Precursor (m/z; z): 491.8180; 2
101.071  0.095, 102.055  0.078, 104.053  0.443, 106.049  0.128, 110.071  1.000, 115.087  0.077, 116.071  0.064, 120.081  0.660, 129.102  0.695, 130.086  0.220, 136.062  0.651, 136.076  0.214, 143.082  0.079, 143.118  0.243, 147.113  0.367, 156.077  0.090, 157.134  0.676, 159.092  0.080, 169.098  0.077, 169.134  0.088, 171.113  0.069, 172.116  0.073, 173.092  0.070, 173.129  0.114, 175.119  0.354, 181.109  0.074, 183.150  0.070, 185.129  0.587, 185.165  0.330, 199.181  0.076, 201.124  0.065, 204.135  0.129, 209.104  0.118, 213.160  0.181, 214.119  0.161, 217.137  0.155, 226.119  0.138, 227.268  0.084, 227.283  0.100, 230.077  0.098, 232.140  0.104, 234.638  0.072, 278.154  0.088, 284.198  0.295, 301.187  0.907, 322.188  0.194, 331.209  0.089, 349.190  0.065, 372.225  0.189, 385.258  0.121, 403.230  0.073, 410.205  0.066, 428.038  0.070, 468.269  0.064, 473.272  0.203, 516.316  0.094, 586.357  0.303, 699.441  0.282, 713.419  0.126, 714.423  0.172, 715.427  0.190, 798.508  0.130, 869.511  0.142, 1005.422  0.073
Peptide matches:
- ALVLLTAPGK, very high
PTMs: none | Chemical formula: C46H83N11O12 | Calculated monoisotopic mass: 981.6223 Da | Matched intensity: 39% | Measured neutral mass: 981.621 Da | Stretches of unproven order: A1-L2
Fragment assignments: 147.113 = y1, 204.135 = y2, 301.187 = y3, 372.225 = y4, 473.272 = y5, 586.357 = y6, 699.441 = y7, 798.508 = y8, 185.129 = b2, 284.198 = b3, 129.102 = y1-H2O, 130.086 = y1-NH3, 157.134 = a2, 226.119 = internal-APG

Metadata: The peptides come from proteins digested with trypsin. Dissociation method: HCD.